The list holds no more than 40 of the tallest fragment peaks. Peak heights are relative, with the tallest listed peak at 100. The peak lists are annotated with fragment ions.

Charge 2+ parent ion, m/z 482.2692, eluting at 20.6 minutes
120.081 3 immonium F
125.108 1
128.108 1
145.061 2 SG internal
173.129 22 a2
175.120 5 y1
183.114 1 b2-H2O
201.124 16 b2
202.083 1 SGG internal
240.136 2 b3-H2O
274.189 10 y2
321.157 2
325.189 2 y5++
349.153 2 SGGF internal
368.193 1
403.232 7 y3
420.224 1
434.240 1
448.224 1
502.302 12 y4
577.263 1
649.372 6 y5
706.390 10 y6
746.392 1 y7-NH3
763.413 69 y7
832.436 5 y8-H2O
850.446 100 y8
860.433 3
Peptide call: ISGGFVEVR (0.99)
Calculated monoisotopic mass: 962.5185 Da | Precursor mass error: +5.5 ppm | Share of listed intensity explained: 95% | Measured neutral mass: 962.524 Da

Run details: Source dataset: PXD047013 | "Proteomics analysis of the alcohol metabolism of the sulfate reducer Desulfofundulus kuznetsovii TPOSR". The sample was sourced from Desulfofundulus sp. TPOSR. Enzyme: trypsin. Run on Orbitrap Exploris 480, fragmented with HCD.